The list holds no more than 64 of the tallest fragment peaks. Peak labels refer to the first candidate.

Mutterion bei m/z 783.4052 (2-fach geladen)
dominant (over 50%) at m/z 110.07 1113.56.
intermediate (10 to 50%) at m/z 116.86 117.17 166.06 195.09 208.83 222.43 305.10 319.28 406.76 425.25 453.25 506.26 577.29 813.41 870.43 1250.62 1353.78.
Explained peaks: 506.26 (y6), 577.29 (y7), 813.41 (y9), 870.43 (y10), 1113.56 (y13), 1250.62 (y14), 453.25 (b4), 425.25 (a4), 195.09 (internal HG), 110.07 (immonium H)
Best match: TTLHGSVGHVAGASSGK (fairly high, 90%)
Chemical formula: C65H108N22O23
Theoretical neutral mass: 1564.7958 Da
Intensity explained: 71%
Species: Sordaria macrospora
Order taken from the database: T1-L3, G5-V7, H9-V10, G12-K17

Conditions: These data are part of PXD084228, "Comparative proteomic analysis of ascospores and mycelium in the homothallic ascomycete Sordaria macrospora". The sample comes from Sordaria macrospora. Sample details: genotype: wild type; medium: SWG medium. The proteins underwent trypsin digestion. For these measurements the instrument was Q Exactive HF and fragmentation was done by HCD.